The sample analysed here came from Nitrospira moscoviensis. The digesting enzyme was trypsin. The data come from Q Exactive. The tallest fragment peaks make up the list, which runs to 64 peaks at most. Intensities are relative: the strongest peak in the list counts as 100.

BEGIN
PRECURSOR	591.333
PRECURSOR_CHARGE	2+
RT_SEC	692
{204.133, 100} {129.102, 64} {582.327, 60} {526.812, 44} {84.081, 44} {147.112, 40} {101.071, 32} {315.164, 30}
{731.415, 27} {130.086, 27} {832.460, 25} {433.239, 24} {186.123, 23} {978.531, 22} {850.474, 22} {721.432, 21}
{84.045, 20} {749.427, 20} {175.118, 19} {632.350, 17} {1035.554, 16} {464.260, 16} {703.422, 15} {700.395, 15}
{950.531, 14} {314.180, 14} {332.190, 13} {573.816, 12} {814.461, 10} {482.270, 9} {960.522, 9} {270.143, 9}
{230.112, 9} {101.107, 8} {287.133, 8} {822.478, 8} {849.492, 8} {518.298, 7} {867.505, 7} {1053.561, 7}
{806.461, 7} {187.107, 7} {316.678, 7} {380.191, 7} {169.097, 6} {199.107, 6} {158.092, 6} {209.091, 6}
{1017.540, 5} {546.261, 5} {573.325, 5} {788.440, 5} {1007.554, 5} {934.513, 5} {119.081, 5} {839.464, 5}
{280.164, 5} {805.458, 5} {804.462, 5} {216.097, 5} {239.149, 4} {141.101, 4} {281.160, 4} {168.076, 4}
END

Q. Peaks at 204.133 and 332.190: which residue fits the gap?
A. The gap equals 128.057 and corresponds to glutamine (Q), which has a residue mass of 128.059.

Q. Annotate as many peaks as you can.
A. 147.112 y1 +K, 204.133 y2 +G, 332.190 y3 +Q, 433.239 y4 +T, 700.395 y7 +PAV, 526.812 y10++ +PVR, 482.270 b4, 749.427 b7 +PAV, 850.474 b8 +T, 978.531 b9 +Q, 1035.554 b10 +G, 129.102 y1-H2O, 130.086 y1-NH3, 186.123 y2-H2O, 187.107 y2-NH3, 314.180 y3-H2O, 315.164 y3-NH3, 839.464 y8-NH3, 518.298 y10-NH3++, 209.091 b2-H2O, 464.260 b4-H2O, 281.160 b5-H2O++, 632.350 b6-H2O, 316.678 b6-H2O++, 731.415 b7-H2O, 832.460 b8-H2O, 960.522 b9-H2O, 1017.540 b10-H2O, 199.107 a2, 721.432 a7, 822.478 a8, 950.531 a9, 1007.554 a10, 582.327 precursor-H2O++, 141.101 internal-PA-CO, 169.097 internal-PA, 230.112 internal-TQ, 287.133 internal-TQG, 84.045 imm E-H2O, 84.081 imm K-NH3, 101.071 imm Q, 101.107 imm K

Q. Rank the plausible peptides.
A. EPVRPAVTQGK
Chance of being right: 99%

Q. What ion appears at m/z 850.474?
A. At m/z 850.474 the ion is b8, which denotes the first 8 residues (EPVRPAVT), charge 1+.

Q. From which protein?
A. Acetolactate synthase small subunit (ilvH, A0A0K2G8V2), residues 157 to 167.

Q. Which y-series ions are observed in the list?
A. y1, y2, y3, y4, y7 and y10.